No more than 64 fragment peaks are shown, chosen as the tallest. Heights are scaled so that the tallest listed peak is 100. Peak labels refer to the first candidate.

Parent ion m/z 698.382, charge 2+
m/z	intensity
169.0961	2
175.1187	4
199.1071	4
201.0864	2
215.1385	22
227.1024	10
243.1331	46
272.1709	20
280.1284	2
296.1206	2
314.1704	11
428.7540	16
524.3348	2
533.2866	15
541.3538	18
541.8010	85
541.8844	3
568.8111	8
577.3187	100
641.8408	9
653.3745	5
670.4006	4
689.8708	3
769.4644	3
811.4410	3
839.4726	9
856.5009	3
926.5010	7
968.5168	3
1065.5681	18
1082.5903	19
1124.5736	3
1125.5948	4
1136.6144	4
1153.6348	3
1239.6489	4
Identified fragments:
mz,ion
175.12,y1 +R
272.17,y2 +P
541.35,y4 +LR
670.40,y5 +E
769.46,y6 +V
856.50,y7 +S
428.75,y7(2+)
1082.59,y9 +PE
541.80,y9(2+)
1153.63,y10 +A
577.32,y10(2+)
641.84,y11(2+) +E
243.13,b2 +LE
314.17,b3 +A
524.33,y4-NH3
653.37,y5-NH3
839.47,y7-NH3
968.52,y8-NH3
1065.57,y9-NH3
533.29,y9-NH3(2+)
1136.61,y10-NH3
568.81,y10-NH3(2+)
215.14,a2
689.87,p-NH3(2+)
169.10,internal AP
199.11,internal PE-CO
201.09,internal EA
227.10,internal PE
Call: LEAPESVELRPR - very strong
Theoretical neutral mass: 1394.7518 Da | Matched intensity: 94% | Protein's organism: Pseudomonas aeruginosa | Neutral mass: 1394.749 Da | Residues whose order the peaks leave open: P4-E5, L9-R10

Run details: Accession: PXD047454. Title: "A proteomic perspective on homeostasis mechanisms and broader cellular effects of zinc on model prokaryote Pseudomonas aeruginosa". Source species: Pseudomonas aeruginosa PAO1. Recorded for this sample: material: cells; medium: M9 minimal medium; time: 16 h (mid-log phase). Enzyme used for proteolysis: trypsin. The data come from Q Exactive.